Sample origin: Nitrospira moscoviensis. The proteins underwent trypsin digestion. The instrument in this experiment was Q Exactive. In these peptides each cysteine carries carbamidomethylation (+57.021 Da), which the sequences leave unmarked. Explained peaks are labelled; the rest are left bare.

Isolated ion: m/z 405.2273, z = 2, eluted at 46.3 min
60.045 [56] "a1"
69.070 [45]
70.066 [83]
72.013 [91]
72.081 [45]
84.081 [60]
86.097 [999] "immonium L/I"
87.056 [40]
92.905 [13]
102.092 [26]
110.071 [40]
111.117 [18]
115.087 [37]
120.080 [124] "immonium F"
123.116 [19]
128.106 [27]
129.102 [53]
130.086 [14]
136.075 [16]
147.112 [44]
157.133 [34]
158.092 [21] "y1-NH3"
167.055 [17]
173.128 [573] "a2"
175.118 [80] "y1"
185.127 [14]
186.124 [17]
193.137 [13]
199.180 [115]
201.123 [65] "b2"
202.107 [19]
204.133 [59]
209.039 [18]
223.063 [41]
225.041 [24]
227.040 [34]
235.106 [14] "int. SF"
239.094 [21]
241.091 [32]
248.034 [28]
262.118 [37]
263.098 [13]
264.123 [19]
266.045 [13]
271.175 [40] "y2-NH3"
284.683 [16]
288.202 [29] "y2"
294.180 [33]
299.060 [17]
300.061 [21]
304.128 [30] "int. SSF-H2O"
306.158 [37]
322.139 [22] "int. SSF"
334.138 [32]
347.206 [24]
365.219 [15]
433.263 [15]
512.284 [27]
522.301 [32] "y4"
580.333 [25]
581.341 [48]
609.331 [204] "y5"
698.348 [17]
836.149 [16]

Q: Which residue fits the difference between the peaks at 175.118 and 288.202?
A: The gap amounts to 113.084; the matching residue is leucine or isoleucine (L/I) at residue mass 113.084.

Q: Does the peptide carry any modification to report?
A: No reportable modification.

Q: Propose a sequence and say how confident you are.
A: SLSSFLR, probability 90%